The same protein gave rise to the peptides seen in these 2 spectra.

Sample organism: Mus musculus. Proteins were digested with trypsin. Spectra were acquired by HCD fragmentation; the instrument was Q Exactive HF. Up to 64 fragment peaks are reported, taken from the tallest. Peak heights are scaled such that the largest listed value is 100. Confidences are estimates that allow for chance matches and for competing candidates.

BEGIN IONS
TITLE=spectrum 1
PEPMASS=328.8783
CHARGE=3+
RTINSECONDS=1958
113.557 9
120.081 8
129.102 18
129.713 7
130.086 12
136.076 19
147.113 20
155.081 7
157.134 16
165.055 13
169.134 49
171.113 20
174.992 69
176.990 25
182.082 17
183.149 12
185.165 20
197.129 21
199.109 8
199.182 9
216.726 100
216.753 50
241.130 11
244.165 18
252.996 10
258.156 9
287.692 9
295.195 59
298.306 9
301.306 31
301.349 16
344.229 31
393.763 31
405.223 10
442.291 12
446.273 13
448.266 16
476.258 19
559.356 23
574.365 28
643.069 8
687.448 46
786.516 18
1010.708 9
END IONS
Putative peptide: TPVLIRASK
Reliability: very strong
Annotated peaks: 295.20 [y8+++]; 687.45 [y6]; 344.23 [y6++]; 393.76 [y7++]; 574.37 [y5]; 171.11 [a2]; 147.11 [y1]; 786.52 [y7]; 129.10 [y1-H2O]; 442.29 [y8++]; 130.09 [y1-NH3]; 287.69 [y5++]; 199.11 [b2]

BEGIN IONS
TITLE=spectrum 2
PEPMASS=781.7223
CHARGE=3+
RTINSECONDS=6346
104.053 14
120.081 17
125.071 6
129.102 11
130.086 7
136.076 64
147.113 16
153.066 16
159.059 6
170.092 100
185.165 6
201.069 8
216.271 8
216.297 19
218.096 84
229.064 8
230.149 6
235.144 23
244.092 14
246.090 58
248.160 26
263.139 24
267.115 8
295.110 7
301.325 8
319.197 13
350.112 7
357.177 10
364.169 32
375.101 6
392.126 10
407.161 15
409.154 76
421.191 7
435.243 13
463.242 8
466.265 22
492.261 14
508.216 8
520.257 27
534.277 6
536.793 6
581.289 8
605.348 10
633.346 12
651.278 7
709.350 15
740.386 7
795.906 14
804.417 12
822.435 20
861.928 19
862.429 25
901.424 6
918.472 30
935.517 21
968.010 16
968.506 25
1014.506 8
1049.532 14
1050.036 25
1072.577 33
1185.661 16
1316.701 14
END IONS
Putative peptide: NMYVIDQYMLHLIQDFATK
Reliability: very strong
Annotated peaks: 218.10 [a2]; 409.15 [b3]; 136.08 [imm. Y]; 246.09 [b2]; 1072.58 [y9]; 918.47 [y15++]; 248.16 [y2]; 862.43 [y14++ isotope]; 1050.04 [y17++ isotope]; 968.51 [y16++ isotope]; 263.14 [int. YV]; 235.14 [int. YV-CO]; 466.27 [y4]; 935.52 [y8]; 822.44 [y7]; 861.93 [y14++]; 120.08 [imm. F]; 968.01 [y16++]; 147.11 [y1]; 1185.66 [y10]; 709.35 [y6]; 244.09 [int. DQ]; 795.91 [y13-NH3++]; 104.05 [imm. M]; 1316.70 [y11]; 1049.53 [y17++]; 319.20 [y3]; 804.42 [y13++]; 129.10 [y1-H2O]; 392.13 [b3-NH3]; 357.18 [int. IDQ]; 267.12 [int. MY-CO]; 581.29 [y5]; 229.06 [b2-NH3]; 295.11 [int. MY]; 740.39 [y12++]; 130.09 [y1-NH3]; 230.15 [y2-H2O]; 536.79 [y9++]

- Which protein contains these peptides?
  Isoleucine--tRNA ligase, mitochondrial (Iars2, Q8BIJ6).

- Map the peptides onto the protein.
  TPVLIRASK (471-479), NMYVIDQYMLHLIQDFATK (751-769).

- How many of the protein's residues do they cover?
  Out of 1012 residues, 28; that is 3%.